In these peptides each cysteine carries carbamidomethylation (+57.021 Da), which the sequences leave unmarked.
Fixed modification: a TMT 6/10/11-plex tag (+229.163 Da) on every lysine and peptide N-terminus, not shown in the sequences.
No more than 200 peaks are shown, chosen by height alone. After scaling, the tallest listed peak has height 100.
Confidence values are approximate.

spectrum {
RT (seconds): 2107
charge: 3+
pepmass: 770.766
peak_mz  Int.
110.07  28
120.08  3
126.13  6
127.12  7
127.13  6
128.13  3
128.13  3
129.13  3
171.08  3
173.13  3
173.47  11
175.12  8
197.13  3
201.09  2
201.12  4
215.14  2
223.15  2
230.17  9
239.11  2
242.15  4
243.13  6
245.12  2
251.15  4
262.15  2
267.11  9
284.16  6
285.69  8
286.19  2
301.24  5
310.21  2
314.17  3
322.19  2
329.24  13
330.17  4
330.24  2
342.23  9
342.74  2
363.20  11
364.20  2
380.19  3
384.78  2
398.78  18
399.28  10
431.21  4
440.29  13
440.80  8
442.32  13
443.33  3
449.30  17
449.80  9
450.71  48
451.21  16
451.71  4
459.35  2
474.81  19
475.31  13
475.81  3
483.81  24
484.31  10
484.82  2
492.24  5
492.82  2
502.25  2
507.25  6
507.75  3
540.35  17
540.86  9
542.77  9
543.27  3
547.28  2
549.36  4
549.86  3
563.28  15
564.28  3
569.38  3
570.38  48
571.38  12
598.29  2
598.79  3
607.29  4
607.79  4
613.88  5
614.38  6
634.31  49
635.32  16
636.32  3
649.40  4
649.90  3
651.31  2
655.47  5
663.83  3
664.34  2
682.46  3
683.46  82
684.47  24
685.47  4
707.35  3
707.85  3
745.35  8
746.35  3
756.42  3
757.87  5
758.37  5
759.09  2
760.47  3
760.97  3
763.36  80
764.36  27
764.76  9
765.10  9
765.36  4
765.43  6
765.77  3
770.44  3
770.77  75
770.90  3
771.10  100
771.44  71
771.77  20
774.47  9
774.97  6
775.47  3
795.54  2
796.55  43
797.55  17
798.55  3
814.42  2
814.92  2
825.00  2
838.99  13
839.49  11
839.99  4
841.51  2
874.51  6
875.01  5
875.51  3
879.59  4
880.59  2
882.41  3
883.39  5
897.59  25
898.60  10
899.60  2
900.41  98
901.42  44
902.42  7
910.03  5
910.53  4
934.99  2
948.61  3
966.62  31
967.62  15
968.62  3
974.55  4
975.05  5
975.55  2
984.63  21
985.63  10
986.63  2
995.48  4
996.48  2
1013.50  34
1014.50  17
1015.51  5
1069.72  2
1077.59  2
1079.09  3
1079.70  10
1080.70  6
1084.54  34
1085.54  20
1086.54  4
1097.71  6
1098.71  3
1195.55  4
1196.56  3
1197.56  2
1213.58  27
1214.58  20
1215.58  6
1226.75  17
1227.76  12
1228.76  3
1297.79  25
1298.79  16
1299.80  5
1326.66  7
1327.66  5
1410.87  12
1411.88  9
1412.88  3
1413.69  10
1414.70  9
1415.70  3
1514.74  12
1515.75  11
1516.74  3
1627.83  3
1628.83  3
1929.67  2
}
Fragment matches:
175.12 y1
262.15 y2
363.20 y3
492.24 y4
563.28 y5
634.31 y6
763.36 y7
900.41 y8
450.71 y8²⁺
1013.50 y9
507.25 y9²⁺
1084.54 y10
542.77 y10²⁺
1213.58 y11
607.29 y11²⁺
1326.66 y12
663.83 y12²⁺
1413.69 y13
707.35 y13²⁺
1514.74 y14
757.87 y14²⁺
1627.83 y15
814.42 y15²⁺
934.99 y17²⁺
329.24 b1
442.32 b2
570.38 b3
683.46 b4
796.55 b5
897.59 b6
984.63 b7
1097.71 b8
1226.75 b9
1297.79 b10
1410.87 b11
774.47 b12²⁺
838.99 b13²⁺
874.51 b14²⁺
910.03 b15²⁺
974.55 b16²⁺
245.12 y2-NH3
745.35 y7-H2O
882.41 y8-H2O
883.39 y8-NH3
995.48 y9-H2O
598.29 y11-H2O²⁺
879.59 b6-H2O
966.62 b7-H2O
1079.70 b8-H2O
301.24 a1
655.47 a4
1069.72 a8
764.76 prec-H2O³⁺
770.77 prec³⁺
173.13 internal SL-CO
197.13 internal IT-H2O
201.09 internal EA
201.12 internal SL
215.14 internal IT
223.15 internal LH-CO
239.11 internal HE-CO
242.15 internal IQ
243.13 internal LE
251.15 internal LH
267.11 internal HE
314.17 internal LEA
322.19 internal ALH
330.17 internal SLE
380.19 internal LHE
431.21 internal TSLE
110.07 Imm-H
230.17 tag ion
126.13 tag reporter
127.12 tag reporter
127.13 tag reporter
128.13 tag reporter
128.13 tag reporter
129.13 tag reporter
330.24 b1 M+1
364.20 y3 M+1
443.33 b2 M+1
451.21 y8²⁺ M+1
451.71 y8²⁺ M+2
507.75 y9²⁺ M+1
543.27 y10²⁺ M+1
564.28 y5 M+1
571.38 b3 M+1
598.79 y11-H2O²⁺ M+1
607.79 y11²⁺ M+1
635.32 y6 M+1
636.32 y6 M+2
664.34 y12²⁺ M+1
684.47 b4 M+1
685.47 b4 M+2
707.85 y13²⁺ M+1
746.35 y7-H2O M+1
758.37 y14²⁺ M+1
764.36 y7 M+1
765.10 prec-H2O³⁺ M+1
765.36 y7 M+2
765.43 prec-H2O³⁺ M+2
765.77 prec-H2O³⁺ M+3
771.10 prec³⁺ M+1
771.44 prec³⁺ M+2
771.77 prec³⁺ M+3
774.97 b12²⁺ M+1
775.47 b12²⁺ M+2
797.55 b5 M+1
798.55 b5 M+2
814.92 y15²⁺ M+1
839.49 b13²⁺ M+1
839.99 b13²⁺ M+2
875.01 b14²⁺ M+1
875.51 b14²⁺ M+2
880.59 b6-H2O M+1
898.60 b6 M+1
899.60 b6 M+2
901.42 y8 M+1
902.42 y8 M+2
910.53 b15²⁺ M+1
967.62 b7-H2O M+1
968.62 b7-H2O M+2
975.05 b16²⁺ M+1
975.55 b16²⁺ M+2
985.63 b7 M+1
986.63 b7 M+2
996.48 y9-H2O M+1
1014.50 y9 M+1
1015.51 y9 M+2
1080.70 b8-H2O M+1
1085.54 y10 M+1
1086.54 y10 M+2
1098.71 b8 M+1
1214.58 y11 M+1
1215.58 y11 M+2
1227.76 b9 M+1
1228.76 b9 M+2
1298.79 b10 M+1
1299.80 b10 M+2
1327.66 y12 M+1
1411.88 b11 M+1
1412.88 b11 M+2
1414.70 y13 M+1
1415.70 y13 M+2
1515.75 y14 M+1
1516.74 y14 M+2
1628.83 y15 M+1
Best hit: VIQIITSLEALHEAAETSR
Confidence: 99%
Other candidates: none found
Formula: C98[13C]4H173N26[15N]O33
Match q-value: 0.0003
Taxon: Chaetomium thermophilum
Observed mass: 2309.276 Da
Stretches of unproven order: none

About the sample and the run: The sample derives from Thermochaetoides thermophila. Sample conditions: strain: CGMCC 3.17990; material: mycelium; medium: CCM medium; time: 3 days growth; temperature: 30, 50 and 55 °C mixed in one TMT set; fraction: 11. Protease for the digest: trypsin. Instrument = Q Exactive Plus; fragmentation = HCD.